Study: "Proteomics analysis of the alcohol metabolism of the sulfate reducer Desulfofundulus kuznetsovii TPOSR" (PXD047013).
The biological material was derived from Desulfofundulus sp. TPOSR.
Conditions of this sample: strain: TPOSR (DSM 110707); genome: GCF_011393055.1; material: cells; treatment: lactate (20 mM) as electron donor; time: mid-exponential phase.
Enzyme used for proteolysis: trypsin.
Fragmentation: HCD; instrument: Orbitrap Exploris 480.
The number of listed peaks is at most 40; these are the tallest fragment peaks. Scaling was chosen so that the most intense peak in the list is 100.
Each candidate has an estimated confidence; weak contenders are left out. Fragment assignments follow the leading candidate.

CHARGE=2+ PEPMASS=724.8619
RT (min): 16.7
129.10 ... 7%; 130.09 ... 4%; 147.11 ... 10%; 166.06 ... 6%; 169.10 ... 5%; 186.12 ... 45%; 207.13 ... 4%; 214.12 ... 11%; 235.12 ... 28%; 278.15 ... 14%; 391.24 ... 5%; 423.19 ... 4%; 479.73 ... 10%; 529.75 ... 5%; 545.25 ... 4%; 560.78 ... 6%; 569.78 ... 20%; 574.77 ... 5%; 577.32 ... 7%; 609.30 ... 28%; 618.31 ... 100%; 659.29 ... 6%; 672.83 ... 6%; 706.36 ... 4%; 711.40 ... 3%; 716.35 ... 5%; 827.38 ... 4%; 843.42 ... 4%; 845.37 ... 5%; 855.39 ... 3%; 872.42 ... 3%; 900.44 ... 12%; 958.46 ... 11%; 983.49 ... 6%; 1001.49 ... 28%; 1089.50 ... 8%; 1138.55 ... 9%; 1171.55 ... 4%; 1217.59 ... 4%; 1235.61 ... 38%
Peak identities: y1 147.11, y2 278.15, y3 391.24, y4 577.32, y5 706.36, y6 843.42, y7 900.44, y8 1001.49, y9 1138.55, y9^2+ 569.78, y10 1235.61, y10^2+ 618.31, b2 214.12, b9^2+ 529.75, y1-H2O 129.10, y1-NH3 130.09, y8-H2O 983.49, y9-H2O^2+ 560.78, y10-H2O 1217.59, y10-H2O^2+ 609.30, a2 186.12, precursor-NH3^2+ 716.35, internal PH-CO 207.13, internal PH 235.12, internal PHTGHE 659.29
ID: NVPHTGHEWLMK
Reliability: 99%
Formula: C65H97N19O17S | Theoretical neutral mass: 1447.7031 Da | Precursor mass error: +4.3 ppm | Bonds covered: 10 of 11 | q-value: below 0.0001 | Observed mass: 1447.709 Da | Order taken from the database: N1-V2